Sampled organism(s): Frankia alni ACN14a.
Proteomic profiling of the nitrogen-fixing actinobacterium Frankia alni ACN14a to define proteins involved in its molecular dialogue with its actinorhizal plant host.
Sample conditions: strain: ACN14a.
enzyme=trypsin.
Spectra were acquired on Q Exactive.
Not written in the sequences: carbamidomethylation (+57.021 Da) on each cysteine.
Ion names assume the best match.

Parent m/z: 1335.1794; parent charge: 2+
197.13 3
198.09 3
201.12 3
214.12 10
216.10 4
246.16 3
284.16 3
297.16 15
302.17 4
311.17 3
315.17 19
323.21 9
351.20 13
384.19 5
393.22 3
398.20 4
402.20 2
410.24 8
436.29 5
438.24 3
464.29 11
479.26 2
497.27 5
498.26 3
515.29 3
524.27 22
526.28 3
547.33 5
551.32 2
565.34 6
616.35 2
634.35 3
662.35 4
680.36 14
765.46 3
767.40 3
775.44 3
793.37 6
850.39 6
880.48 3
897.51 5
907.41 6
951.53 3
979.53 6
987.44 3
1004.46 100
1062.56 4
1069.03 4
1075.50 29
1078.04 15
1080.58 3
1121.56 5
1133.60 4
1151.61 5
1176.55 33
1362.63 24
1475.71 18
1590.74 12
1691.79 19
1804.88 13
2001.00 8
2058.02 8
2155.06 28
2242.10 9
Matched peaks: y2 at 246.16, y3 at 393.22, y4 at 524.27, y7 at 793.37, y8 at 850.39, y9 at 907.41, y10 at 1004.46, y11 at 1075.50, y12 at 1176.55, y13 at 1362.63, y14 at 1475.71, y15 at 1590.74, y16 at 1691.79, y17 at 1804.88, y19 at 2001.00, y20 at 2058.02, y21 at 2155.06, y21^2 at 1078.04, y22 at 2242.10, y22^2 at 1121.56, b2 at 214.12, b3 at 315.17, b5 at 515.29, y10-NH3 at 987.44, y21-H2O^2 at 1069.03, b3-H2O at 297.16, b4-H2O at 410.24, b5-H2O at 497.27, b5-NH3 at 498.26, int. PV at 197.13, int. NT-H2O at 198.09, int. IS at 201.12, int. NT at 216.10, int. TIS-H2O at 284.16, int. TIS at 302.17, int. PGPV at 351.20, int. PGPVL at 464.29, int. PGPVLT at 565.34
Best candidate: VNTISPGPVLTDLWTAPGGPGDMFAR
How sure: high, 99%
PTMs: none | Chemical formula: C120H185N31O36S | Backbone bonds with an ion: 20 of 25 | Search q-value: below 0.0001 | Precursor neutral mass: 2668.344 Da | Residues whose order the peaks leave open: V1-N2, P8-V9, P20-D22, A25-R26